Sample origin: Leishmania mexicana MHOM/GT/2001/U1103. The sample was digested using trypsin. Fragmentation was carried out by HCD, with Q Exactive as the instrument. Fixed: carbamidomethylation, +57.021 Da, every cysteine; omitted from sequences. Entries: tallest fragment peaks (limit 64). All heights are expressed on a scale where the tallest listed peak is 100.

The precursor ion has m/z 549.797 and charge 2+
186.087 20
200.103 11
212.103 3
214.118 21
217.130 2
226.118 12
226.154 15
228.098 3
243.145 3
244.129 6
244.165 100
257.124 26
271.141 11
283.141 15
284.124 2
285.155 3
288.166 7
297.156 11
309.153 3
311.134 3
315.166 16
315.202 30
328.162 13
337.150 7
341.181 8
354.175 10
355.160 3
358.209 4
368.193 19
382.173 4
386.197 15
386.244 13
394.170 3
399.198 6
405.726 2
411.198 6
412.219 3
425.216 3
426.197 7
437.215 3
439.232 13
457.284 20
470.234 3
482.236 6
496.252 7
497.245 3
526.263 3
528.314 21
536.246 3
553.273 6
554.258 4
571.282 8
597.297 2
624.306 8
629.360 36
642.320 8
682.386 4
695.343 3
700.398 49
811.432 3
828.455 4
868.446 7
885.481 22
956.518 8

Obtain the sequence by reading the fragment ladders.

The precursor at m/z 549.797 with charge 2+ has a neutral mass of 1097.579 Da.

Starting from water plus a proton (19.018), the y series reads from the C-terminus:
y2 244.165: +225.147 = tentatively K + P, order unknown
y3 315.202: +71.037 = A
y4 386.244: +71.042 = A
y5 457.284: +71.040 = A
y6 528.314: +71.030 = A
y7 629.360: +101.046 = T
y8 700.398: +71.038 = A
y9 828.455: +128.057 = Q
y10 885.481: +57.026 = G
y11 956.518: +71.037 = A
Between the last y ion and the whole peptide (MH+): 142.07 = possibly A + A

b series read N-terminus first; origin at a proton (1.007):
b 214.118: +213.111 = tentatively G + R, or N + V, order unknown
b 271.141: +57.023 = G
b 399.198: +128.057 = Q
b 470.234: +71.036 = A
b 571.282: +101.048 = T
b 642.320: +71.038 = A

So far the sequence reads [gap 142.07]AGQATAAAA[gap 225.147], with masses in place of the unread parts.

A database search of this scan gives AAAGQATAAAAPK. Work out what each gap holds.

The gap of 142.07 is AA, calculated 142.074.
The gap of 225.147 is PK, calculated 225.148.
Whole peptide: calculated 1097.583 Da, measured 1097.579.

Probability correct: 0.99
Peak identities: int. GQ 186.087; int. QA 200.103; b3 214.118; int. ATA-H2O 226.118; y2-H2O 226.154; a4 243.145; int. ATA 244.129; y2 244.165; int. AGQ 257.124; b4 271.141; int. AAAA 285.155; int. ATAA 315.166; y3 315.202; int. AAGQ 328.162; b5-NH3 382.173; y4 386.244; b5 399.198; y9-H2O++ 405.726; y5 457.284; b6 470.234; y6 528.314; b7-H2O 553.273; b7-NH3 554.258; b7 571.282; b8-H2O 624.306; y7 629.360; b8 642.320; y8-H2O 682.386; b9-H2O 695.343; y8 700.398; y9-NH3 811.432; y9 828.455; y10-NH3 868.446; y10 885.481; y11 956.518